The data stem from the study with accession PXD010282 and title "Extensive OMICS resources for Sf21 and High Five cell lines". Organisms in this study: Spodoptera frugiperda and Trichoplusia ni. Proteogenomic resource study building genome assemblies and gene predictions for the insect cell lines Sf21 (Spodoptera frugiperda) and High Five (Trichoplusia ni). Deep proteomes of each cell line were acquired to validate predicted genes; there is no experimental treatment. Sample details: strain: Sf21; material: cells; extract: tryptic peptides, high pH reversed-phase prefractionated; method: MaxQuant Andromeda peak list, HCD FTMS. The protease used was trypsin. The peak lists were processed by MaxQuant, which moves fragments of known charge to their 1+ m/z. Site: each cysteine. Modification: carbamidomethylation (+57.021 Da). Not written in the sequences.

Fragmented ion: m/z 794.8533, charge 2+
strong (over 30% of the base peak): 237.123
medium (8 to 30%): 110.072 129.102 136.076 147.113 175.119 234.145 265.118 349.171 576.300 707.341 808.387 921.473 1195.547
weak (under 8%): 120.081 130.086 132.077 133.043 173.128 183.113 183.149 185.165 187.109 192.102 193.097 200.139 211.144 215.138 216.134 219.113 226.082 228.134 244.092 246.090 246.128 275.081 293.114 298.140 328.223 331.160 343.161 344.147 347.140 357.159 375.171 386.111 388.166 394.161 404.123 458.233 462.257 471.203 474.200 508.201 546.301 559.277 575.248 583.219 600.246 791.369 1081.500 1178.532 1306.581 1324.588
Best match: TYENCLTMNLDSK
Estimated confidence: very high
Modifications: only the fixed ones | Error: +0.7 ppm | Cleavages seen: 11 of 12 | Observed mass: 1587.692 Da | Residues whose order the peaks leave open: T1-Y2
Fragment assignments: 147.11: y1 | 234.15: y2 | 349.17: y3 | 462.26: y4 | 576.30: y5 | 707.34: y6 | 808.39: y7 | 921.47: y8 | 1081.50: y9 | 1195.55: y10 | 1324.59: y11 | 265.12: b2 | 394.16: b3 | 508.20: b4 | 129.10: y1-H2O | 130.09: y1-NH3 | 216.13: y2-H2O | 331.16: y3-H2O | 559.28: y5-NH3 | 1306.58: y11-H2O | 237.12: a2 | 200.14: internal-NL-CO | 215.14: internal-LT | 226.08: internal-EN-H2O | 228.13: internal-NL | 244.09: internal-EN | 246.09: internal-MN | 275.08: internal-NC | 293.11: internal-YE | 343.16: internal-NLD | 347.14: internal-TMN | 357.16: internal-CLT-H2O | 375.17: internal-CLT | 386.11: internal-ENC-H2O | 388.17: internal-NCL | 404.12: internal-ENC | 474.20: internal-MNLD | 133.04: immonium C(cam) | 136.08: immonium Y